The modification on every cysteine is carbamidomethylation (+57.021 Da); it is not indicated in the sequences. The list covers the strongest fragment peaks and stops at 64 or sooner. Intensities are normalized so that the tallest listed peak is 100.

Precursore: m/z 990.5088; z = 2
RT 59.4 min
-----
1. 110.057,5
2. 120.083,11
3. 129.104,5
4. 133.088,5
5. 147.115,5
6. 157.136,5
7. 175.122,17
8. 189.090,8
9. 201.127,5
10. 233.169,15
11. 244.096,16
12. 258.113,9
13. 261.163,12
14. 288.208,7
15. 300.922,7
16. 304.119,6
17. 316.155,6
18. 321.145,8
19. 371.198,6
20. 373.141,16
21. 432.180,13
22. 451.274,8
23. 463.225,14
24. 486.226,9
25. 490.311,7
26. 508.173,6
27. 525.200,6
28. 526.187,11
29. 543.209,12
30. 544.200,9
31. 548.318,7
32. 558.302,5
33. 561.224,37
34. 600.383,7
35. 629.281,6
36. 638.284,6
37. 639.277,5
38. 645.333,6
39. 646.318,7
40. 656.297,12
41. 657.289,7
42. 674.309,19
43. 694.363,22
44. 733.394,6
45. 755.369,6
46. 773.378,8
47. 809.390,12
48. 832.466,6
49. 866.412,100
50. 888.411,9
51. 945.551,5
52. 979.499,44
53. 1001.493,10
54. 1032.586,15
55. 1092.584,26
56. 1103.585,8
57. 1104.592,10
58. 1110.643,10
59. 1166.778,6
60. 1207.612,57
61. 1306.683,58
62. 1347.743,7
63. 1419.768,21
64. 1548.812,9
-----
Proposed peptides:
* STDQEIVDLIGDNEYLR	good
Theoretical neutral mass: 1978.9484 Da | Mass error: +27.6 ppm | Matched intensity: 71% | Protein's organism: Brochothrix thermosphacta | Measured neutral mass: 1979.003 Da | Specificity: one end was not made by the enzyme
Fragment annotation: 175.122: y1 | 189.090: b2 | 244.096: internal-DQ | 258.113: internal-QE | 288.208: y2 | 304.119: b3 | 371.198: internal-QEI | 373.141: internal-DQE | 432.180: b4 | 451.274: y3 | 486.226: internal-DQEI | 543.209: b5-H2O | 544.200: b5-NH3 | 561.224: b5 | 645.333: y11-NH3++ | 646.318: a6 | 656.297: b6-H2O | 657.289: b6-NH3 | 674.309: b6 | 694.363: y5 | 755.369: b7-H2O | 773.378: b7 | 809.390: y6 | 866.412: y7 | 888.411: b8 | 979.499: y8 | 1001.493: b9 | 1092.584: y9 | 1207.612: y10 | 1306.683: y11 | 1419.768: y12 | 1548.812: y13

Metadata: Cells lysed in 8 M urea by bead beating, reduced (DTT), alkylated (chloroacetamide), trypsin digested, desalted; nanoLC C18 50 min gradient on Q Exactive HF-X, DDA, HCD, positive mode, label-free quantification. Experimental condition: material: bacterial cells; medium: meat simulation medium; time: exponential growth phase. Protease used: trypsin. The fragmentation method was HCD, and the measurements were made on Q Exactive HF-X.